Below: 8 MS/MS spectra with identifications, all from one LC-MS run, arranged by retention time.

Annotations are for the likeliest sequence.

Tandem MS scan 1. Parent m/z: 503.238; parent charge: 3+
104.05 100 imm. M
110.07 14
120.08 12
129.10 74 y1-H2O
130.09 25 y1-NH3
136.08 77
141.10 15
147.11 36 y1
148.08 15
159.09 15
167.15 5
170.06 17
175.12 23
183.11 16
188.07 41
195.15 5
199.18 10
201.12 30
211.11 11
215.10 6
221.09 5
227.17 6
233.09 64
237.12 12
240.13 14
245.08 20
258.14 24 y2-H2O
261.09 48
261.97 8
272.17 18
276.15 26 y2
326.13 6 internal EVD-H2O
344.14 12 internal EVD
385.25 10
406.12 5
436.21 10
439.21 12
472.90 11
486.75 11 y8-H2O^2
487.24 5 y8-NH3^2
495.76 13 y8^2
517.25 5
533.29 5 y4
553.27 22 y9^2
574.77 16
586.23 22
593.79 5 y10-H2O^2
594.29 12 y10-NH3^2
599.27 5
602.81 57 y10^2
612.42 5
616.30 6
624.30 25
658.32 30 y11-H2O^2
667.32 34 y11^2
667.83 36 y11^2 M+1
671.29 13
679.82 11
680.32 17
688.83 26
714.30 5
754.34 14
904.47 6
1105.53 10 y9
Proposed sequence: (+43.01)-MEVDEAEKKEEK
Certainty: 98%
Competing matches: none in contention

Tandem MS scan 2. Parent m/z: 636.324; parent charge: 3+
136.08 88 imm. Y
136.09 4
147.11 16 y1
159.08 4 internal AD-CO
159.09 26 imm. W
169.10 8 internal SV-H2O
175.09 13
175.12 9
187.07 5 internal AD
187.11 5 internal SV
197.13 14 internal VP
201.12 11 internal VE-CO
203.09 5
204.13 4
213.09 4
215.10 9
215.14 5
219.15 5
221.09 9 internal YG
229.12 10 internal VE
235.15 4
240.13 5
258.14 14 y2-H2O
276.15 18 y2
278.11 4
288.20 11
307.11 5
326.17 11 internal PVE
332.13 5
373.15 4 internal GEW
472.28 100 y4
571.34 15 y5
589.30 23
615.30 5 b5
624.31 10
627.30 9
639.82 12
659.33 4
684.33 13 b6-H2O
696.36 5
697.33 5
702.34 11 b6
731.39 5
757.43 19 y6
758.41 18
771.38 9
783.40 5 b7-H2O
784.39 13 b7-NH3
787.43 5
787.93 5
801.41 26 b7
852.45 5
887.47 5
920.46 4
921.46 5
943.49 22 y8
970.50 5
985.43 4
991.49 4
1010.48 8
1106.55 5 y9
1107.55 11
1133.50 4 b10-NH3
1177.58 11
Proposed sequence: (+43.01)-KKEADSVYGEWVPVEK
Certainty: 99%
Competing matches: none in contention

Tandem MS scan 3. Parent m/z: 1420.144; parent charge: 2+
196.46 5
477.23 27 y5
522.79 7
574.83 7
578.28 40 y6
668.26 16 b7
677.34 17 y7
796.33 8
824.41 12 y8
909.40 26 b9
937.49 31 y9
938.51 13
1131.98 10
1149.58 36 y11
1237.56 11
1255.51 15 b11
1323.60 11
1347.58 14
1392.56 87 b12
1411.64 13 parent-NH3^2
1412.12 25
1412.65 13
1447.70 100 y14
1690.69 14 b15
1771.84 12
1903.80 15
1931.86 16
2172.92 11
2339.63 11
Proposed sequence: GHGDSVDQLC(+57.02)WHPSNPDLFVTASGDK
Certainty: 90%
Competing matches: none in contention

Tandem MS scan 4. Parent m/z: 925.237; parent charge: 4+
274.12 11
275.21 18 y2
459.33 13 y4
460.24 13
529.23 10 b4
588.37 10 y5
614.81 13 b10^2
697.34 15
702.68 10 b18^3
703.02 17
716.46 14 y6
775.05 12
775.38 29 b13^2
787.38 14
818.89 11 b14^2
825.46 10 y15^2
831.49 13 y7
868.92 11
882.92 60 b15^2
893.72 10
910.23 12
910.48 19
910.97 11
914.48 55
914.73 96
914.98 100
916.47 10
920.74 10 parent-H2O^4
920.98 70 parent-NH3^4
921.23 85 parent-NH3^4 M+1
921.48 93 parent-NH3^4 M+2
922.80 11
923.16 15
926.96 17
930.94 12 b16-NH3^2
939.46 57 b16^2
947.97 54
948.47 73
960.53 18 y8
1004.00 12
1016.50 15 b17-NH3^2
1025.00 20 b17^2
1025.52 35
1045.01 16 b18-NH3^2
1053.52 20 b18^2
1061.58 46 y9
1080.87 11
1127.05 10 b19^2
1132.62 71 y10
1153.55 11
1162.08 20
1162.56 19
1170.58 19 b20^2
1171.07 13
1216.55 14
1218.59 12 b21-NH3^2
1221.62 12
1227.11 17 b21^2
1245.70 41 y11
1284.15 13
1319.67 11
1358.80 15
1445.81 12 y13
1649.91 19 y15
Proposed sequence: NREELGFRPEYSASQLK(+43.01)GFSLLATEDKEALKK
Certainty: 99%
Competing matches: none in contention

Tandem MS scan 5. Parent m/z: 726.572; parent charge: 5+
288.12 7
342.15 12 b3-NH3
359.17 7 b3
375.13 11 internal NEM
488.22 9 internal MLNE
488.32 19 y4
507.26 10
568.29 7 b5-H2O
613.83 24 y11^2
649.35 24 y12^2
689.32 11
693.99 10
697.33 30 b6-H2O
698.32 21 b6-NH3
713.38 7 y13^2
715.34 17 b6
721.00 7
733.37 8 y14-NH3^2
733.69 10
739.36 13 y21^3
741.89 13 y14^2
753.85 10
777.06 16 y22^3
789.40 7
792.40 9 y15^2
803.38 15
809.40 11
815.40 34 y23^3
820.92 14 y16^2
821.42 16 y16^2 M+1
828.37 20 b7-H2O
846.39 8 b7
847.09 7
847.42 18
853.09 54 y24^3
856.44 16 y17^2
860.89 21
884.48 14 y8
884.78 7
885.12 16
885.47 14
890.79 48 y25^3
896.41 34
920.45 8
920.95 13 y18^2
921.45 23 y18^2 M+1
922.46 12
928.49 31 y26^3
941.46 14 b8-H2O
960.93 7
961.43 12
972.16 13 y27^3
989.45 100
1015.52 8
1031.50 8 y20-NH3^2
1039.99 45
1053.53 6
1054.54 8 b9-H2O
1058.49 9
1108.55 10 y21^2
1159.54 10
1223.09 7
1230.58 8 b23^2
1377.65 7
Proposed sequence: QVMLNEMLLLDIHTHEAGTGQAGERPPSDLISR
Certainty: 99%
Competing matches: none in contention

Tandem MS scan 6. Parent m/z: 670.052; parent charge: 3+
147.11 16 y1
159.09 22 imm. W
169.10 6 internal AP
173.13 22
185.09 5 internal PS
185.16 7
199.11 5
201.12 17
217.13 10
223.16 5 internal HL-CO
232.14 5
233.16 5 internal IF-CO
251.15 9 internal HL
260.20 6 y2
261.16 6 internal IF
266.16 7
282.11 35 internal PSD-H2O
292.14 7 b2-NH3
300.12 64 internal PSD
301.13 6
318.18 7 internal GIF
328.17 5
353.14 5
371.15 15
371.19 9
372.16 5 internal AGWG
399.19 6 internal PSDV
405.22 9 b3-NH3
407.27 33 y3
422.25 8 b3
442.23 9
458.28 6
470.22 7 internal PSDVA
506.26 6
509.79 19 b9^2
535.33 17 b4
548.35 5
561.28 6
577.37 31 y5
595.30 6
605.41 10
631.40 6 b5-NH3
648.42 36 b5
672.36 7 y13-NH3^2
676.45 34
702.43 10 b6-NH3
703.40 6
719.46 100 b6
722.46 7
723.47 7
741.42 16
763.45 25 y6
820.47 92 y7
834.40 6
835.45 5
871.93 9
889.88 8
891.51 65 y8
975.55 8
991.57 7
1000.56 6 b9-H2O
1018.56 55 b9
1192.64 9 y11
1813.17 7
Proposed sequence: (+43.01)-KHLLLAPSDVAGWGIFIK
Certainty: 99%
Competing matches: none in contention

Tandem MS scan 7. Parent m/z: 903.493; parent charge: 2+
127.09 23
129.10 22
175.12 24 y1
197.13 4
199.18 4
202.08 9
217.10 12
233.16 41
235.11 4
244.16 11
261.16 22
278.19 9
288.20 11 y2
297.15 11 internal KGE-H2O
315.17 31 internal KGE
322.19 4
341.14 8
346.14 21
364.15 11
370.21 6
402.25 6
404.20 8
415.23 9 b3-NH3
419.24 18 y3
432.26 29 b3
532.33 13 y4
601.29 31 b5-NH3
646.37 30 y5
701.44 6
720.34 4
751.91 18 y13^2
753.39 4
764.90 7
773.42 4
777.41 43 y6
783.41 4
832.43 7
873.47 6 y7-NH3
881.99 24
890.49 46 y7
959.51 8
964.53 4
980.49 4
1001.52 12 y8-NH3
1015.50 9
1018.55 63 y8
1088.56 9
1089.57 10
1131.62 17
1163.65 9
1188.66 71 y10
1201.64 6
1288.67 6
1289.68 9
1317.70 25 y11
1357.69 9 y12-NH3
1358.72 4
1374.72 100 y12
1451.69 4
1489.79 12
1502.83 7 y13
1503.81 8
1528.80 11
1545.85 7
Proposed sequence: (+43.01)-FLKGEGLQLMNLMLR
Certainty: 90%
Competing matches: FLK(+43.01)GEGLQLMNLMLR, probability 5%

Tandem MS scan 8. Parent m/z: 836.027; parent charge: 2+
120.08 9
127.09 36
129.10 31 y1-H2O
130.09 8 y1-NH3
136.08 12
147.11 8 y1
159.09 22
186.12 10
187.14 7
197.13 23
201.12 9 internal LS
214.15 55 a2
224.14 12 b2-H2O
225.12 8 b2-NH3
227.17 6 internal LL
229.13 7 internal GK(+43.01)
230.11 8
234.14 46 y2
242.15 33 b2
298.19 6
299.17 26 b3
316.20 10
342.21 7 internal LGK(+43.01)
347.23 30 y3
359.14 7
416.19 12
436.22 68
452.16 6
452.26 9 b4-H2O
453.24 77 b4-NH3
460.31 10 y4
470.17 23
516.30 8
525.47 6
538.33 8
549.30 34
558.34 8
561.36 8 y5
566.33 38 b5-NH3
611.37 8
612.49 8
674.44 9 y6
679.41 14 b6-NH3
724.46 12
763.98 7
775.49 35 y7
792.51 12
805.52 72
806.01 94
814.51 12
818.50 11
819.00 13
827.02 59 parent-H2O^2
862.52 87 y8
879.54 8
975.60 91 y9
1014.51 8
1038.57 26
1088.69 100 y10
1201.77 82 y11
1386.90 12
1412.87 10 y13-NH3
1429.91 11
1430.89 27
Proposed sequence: QLGK(+43.01)LLLSTLTLLSK
Certainty: 99%
Competing matches: none in contention

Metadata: Species sampled: Homo sapiens. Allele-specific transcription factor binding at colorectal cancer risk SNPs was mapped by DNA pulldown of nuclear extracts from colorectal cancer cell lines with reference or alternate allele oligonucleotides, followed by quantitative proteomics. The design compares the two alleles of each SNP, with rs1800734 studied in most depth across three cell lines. Enzyme used for proteolysis: trypsin. Frag. method: HCD.